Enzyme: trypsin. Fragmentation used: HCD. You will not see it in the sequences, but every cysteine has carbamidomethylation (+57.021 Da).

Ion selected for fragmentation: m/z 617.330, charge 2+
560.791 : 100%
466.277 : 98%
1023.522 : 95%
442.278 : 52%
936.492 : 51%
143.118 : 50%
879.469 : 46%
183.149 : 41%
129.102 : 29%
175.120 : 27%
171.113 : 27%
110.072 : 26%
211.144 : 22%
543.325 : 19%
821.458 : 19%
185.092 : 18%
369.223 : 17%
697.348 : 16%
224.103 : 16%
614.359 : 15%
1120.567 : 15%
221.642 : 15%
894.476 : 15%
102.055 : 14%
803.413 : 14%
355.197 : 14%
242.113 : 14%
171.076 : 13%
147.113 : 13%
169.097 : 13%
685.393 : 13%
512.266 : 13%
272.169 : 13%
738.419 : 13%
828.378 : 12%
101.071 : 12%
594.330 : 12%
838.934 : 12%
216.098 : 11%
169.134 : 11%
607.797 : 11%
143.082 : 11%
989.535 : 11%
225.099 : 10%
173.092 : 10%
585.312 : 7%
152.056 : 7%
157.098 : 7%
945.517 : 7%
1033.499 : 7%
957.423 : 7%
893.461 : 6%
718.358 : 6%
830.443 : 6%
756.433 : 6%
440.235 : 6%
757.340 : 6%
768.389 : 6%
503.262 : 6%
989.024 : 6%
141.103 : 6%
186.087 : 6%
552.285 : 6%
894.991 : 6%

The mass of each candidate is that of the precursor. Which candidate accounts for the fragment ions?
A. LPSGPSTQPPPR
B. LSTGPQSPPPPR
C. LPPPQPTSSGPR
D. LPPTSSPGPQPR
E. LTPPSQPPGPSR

Option A.

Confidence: 0.90
What each peak is: 560.791 is y11++, 466.277 is y4, 1023.522 is y10, 936.492 is y9, 879.469 is y8, 183.149 is a2, 175.120 is y1, 211.144 is b2, 185.092 is internal-PS, 369.223 is y3, 224.103 is internal-PSG-H2O, 1120.567 is y11, 355.197 is b4, 242.113 is internal-PSG, 512.266 is y10++, 272.169 is y2, 101.071 is Imm-Q, 594.330 is y5, 157.098 is internal-PS-CO, 440.235 is y8++, 768.389 is b8, 503.262 is y10-H2O++, 552.285 is y11-NH3++